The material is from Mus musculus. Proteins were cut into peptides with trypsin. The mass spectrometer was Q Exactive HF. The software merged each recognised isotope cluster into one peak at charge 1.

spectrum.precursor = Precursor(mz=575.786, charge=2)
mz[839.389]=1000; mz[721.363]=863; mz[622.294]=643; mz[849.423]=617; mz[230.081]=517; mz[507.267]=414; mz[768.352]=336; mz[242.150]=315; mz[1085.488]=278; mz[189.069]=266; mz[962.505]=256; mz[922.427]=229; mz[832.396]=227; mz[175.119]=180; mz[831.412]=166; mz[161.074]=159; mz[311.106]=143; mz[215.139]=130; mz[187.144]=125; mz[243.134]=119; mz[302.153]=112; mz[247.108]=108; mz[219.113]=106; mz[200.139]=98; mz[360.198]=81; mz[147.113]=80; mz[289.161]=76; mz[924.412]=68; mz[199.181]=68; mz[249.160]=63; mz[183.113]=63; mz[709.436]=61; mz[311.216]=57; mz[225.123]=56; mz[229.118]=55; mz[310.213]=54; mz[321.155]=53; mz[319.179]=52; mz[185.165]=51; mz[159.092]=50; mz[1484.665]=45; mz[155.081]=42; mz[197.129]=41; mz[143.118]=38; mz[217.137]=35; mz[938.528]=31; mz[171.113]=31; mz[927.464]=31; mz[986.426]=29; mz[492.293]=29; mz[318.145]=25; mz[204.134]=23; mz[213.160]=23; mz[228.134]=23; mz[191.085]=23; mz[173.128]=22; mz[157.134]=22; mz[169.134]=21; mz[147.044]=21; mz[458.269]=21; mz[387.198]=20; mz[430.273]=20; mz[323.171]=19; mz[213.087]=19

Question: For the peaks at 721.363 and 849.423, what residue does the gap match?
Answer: With a residue mass of 128.059, glutamine (Q) matches the gap of 128.060.

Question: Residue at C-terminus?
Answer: That is arginine (R).

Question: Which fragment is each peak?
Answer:
  161.074 a2
  175.119 y1
  189.069 b2
  200.139 int. QV-CO
  219.113 int. FA
  228.134 int. QV
  242.150 int. LQ
  289.161 y2
  302.153 b3
  360.198 y3
  507.267 y4
  622.294 y5
  721.363 y6
  831.412 y7-H2O
  832.396 y7-NH3
  849.423 y7
  962.505 y8

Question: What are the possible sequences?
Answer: GMLQVDFANR (confident)

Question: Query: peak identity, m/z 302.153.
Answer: At m/z 302.153: b3, corresponding to the first 3 residues (GML), charge 1+.